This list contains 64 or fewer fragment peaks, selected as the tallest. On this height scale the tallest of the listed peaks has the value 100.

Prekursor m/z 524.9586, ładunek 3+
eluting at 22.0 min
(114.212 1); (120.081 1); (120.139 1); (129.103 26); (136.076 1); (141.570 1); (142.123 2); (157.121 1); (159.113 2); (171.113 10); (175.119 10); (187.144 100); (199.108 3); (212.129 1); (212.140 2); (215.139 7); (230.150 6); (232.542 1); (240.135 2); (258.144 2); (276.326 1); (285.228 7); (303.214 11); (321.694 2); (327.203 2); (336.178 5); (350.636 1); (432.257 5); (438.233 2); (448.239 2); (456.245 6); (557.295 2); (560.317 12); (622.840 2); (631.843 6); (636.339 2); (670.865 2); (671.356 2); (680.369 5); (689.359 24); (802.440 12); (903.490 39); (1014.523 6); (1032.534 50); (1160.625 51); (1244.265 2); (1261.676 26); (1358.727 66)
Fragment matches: y(1) +R = 175.12; y(2) +K = 303.21; y(3) +E = 432.26; y(4) +Q = 560.32; y(5) +E = 689.36; y(6) +I = 802.44; y(7) +T = 903.49; y(8) +E = 1032.53; y(9) +K = 1160.63; y(10) +T = 1261.68; y(11) +P = 1358.73; b(2) +TL = 215.14; y(5)-H2O 2+ = 336.18; y(8)-H2O = 1014.52; y(11)-H2O 2+ = 670.87; a(2) = 187.14; internal PT-CO = 171.11; internal PT = 199.11; internal TK-H2O = 212.14; internal TK = 230.15; internal KE-H2O = 240.14; internal KE = 258.14; internal PTK = 327.20; internal PTKE = 456.25; internal PTKET = 557.30
Match: TLPTKETIEQEKR [0.99]
Modifications: none
Chemical formula: C67H117N19O24
Mass error: +1.3 ppm
Intensity explained: 86%
Bond coverage: 11 of 12
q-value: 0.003
Organism: Homo sapiens
Neutral mass: 1571.854 Da

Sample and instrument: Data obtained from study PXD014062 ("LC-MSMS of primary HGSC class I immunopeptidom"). The sample derives from Homo sapiens. Sample details: material: ovarian tumor tissue; clinical group: high-grade serous ovarian carcinoma; extract: MHC class I immunoprecipitated peptides (W6/32). The peptides were analyzed without enzymatic digestion. Instrument | Q Exactive HF.